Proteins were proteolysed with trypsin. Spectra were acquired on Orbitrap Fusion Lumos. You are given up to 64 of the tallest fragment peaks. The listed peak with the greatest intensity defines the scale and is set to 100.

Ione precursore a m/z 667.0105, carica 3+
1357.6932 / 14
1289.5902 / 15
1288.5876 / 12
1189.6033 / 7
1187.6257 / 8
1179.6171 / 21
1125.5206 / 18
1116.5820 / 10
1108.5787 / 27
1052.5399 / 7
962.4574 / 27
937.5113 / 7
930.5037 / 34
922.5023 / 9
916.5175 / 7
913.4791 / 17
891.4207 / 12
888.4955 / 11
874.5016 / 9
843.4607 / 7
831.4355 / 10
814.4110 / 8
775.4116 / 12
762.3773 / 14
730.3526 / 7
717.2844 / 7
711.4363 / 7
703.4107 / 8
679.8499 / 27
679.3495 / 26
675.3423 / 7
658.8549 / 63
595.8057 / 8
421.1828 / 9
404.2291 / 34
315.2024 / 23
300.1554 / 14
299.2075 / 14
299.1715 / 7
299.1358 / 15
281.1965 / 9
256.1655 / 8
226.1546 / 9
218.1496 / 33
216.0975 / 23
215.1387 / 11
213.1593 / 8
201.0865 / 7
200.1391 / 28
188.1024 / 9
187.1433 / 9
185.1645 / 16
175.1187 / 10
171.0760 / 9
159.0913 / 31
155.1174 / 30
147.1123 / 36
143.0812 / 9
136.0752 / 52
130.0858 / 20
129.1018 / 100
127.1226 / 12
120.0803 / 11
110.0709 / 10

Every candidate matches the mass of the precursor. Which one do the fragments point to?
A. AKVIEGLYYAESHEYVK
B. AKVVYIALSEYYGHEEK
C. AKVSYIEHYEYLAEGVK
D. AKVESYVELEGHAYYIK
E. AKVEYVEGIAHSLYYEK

A - AKVIEGLYYAESHEYVK. Matches among the b and y ions: 11 for A, 3 for B, 3 for C, 3 for D and 3 for E.

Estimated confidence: secure
Ions assigned:
m/z 129.1018: y1-H2O
m/z 136.0752: imm. Y
m/z 147.1123: y1
m/z 200.1391: b2
m/z 962.4574: y8
m/z 130.0858: y1-NH3
m/z 1125.5206: y9
m/z 1289.5902: y10 13C
m/z 762.3773: y6
m/z 300.1554: internal IEG
m/z 299.2075: b3
m/z 891.4207: y7
m/z 1288.5876: y10
m/z 110.0709: imm. H
m/z 874.5016: b8
m/z 281.1965: b3-H2O
m/z 675.3423: y5
m/z 711.4363: b7